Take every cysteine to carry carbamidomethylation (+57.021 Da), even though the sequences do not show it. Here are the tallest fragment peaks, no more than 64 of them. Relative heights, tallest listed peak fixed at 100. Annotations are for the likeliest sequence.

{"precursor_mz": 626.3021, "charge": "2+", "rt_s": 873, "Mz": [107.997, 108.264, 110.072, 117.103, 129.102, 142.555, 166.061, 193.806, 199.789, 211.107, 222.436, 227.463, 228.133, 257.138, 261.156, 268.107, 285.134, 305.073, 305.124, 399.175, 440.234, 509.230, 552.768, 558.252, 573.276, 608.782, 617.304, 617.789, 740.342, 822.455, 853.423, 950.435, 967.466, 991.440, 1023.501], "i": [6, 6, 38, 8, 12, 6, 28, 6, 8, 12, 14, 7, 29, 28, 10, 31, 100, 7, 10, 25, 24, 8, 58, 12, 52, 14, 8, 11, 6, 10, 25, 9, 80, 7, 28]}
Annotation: 440.234 y3+ +HQR, 740.342 y6+ +NAD, 853.423 y7+ +L, 967.466 y8+ +N, 552.768 y9++ +H, 285.134 b2+ +FH, 399.175 b3+ +N, 950.435 y8-NH3+, 257.138 a2+, 617.789 parent-NH3++, 228.133 int(NL), 110.072 imm H
Proposed sequence: FHNLNADHQR
Match confidence: 0.99
Modified residues: none | Elemental formula: C53H78N20O16 | Theoretical neutral mass: 1250.5905 Da | Mass error: -0.7 ppm | Share of listed intensity explained: 58% | Bond coverage: 5 of 9 | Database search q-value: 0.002 | Protein match: NAD(P)-binding domain-containing protein (PSYICH_LOCUS10499, A0A9P0D0A7) | Protein's organism: Psylliodes chrysocephalus | Observed mass: 1250.590 Da

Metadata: The material is from Psylliodes chrysocephalus. Peptides were generated by digestion with trypsin. Fragmentation by HCD; spectra measured on Q Exactive.